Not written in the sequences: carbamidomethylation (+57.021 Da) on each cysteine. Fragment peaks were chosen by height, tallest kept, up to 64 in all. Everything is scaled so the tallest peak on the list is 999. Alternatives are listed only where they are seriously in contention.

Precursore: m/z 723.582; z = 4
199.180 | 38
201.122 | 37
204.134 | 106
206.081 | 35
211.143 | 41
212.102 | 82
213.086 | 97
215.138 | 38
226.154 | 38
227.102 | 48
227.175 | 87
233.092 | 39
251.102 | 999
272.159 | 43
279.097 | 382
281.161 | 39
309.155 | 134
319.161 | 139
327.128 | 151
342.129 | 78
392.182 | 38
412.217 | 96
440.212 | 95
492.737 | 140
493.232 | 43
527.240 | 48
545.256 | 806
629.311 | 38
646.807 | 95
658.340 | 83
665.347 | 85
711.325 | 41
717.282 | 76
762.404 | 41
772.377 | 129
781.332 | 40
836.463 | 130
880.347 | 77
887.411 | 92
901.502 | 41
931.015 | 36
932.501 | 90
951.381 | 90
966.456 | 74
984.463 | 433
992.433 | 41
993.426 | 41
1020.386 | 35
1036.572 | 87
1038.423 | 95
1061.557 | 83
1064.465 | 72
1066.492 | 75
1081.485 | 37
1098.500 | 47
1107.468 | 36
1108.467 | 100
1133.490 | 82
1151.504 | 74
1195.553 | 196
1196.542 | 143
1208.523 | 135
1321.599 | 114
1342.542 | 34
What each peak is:
| m/z | ion |
|---|---|
| 204.134 | y2 +GK |
| 319.161 | y3 +D |
| 545.256 | y5 +PE |
| 658.340 | y6 +L |
| 772.377 | y7 +N |
| 887.411 | y8 +D |
| 984.463 | y9 +P |
| 492.737 | y9++ |
| 1098.500 | y10 +N |
| 1195.553 | y11 +P |
| 646.807 | y12++ +P |
| 279.097 | b2 +DY |
| 392.182 | b3 +L |
| 493.232 | b4 +T |
| 1108.467 | b9 |
| 1342.542 | b11 +YA |
| 527.240 | y5-H2O |
| 966.456 | y9-H2O |
| 1081.485 | y10-NH3 |
| 251.102 | a2 |
| 201.122 | int(SL) |
| 211.143 | int(LP) |
| 212.102 | int(PN) |
| 213.086 | int(PD) |
| 215.138 | int(LT) |
| 227.102 | int(PE) |
| 272.159 | int(ASL) |
| 309.155 | int(PPN) |
| 327.128 | int(NPD) |
| 342.129 | int(PED) |
| 440.212 | int(PDNL) |
Candidate peptides:
1. DYLTDFSEHYASLGPPNPDNLPEDGK - high
Molecular formula: C128H183N31O46; Share of listed intensity explained: 68%; Bonds covered: 15 of 25; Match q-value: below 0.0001; Precursor neutral mass: 2890.299 Da

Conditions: Origin (species): Mytilus edulis. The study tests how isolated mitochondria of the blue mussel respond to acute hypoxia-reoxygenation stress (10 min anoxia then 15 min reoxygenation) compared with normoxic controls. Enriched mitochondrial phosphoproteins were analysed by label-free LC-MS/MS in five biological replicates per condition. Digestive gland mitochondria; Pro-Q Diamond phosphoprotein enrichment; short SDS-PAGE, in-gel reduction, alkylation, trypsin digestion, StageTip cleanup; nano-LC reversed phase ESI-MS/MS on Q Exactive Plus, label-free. The sample: material: digestive gland mitochondria; extract: phosphoprotein enrichment; treatment: normoxic control. The proteins were cleaved with trypsin.